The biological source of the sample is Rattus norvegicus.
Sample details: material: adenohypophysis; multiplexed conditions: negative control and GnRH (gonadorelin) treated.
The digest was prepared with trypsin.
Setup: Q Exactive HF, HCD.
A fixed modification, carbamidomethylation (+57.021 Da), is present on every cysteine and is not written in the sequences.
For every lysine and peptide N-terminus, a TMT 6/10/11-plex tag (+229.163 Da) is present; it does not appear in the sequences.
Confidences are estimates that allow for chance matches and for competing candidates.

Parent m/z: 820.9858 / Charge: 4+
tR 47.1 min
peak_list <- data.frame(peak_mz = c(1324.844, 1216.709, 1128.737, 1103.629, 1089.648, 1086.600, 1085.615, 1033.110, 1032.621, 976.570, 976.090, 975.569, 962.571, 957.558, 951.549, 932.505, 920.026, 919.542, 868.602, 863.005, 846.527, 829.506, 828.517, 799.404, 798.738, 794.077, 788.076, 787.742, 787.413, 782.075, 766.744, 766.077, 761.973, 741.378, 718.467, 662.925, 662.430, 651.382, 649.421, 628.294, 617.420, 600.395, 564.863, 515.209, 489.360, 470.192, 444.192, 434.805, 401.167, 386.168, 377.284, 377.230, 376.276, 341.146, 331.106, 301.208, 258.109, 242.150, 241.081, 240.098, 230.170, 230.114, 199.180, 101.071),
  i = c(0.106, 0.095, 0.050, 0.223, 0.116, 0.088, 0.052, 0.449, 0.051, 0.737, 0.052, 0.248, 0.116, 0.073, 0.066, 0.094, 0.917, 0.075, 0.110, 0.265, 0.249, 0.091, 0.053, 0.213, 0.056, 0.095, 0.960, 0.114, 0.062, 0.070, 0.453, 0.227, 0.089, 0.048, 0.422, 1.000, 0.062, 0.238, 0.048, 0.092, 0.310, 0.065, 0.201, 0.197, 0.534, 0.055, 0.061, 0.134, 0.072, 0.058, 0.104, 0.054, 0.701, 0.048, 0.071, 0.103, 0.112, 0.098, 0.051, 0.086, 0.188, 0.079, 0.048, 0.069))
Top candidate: APLKPYPVPTSDNILIQEQTQLK, 0.99
Theoretical neutral mass: 3279.9051 Da; Explained intensity: 70%; Bonds covered: 16 of 22; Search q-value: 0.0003; Source protein: Isoleucine--tRNA ligase, cytoplasmic (Iars1, F1LS86); Species: Rattus norvegicus; Observed mass: 3279.914 Da; Residues the ladder does not order: P2-K4, P5-Y6, P7-V8, P9-T10, S11-D12
What each peak is:
101.07  immonium Q
230.11  internal-QT
230.17  tag ion
240.10  internal-QE-H2O
242.15  internal-IQ
258.11  internal-QE
301.21  b1
376.28  y1
386.17  internal-QEQ
401.17  internal-PTSD
434.81  b4++
489.36  y2
515.21  internal-PTSDN
564.86  b6++
600.40  y3-NH3
617.42  y3
628.29  internal-PTSDNI
662.93  b8++
718.47  y4
761.97  b10++
828.52  y5-H2O
829.51  y5-NH3
846.53  y5
863.01  b12++
868.60  b4
920.03  b13++
957.56  y6-H2O
975.57  y6
976.57  b14++
1033.11  b15++
1085.62  y7-H2O
1086.60  y7-NH3
1089.65  b16++
1103.63  y7
1216.71  y8
1324.84  b8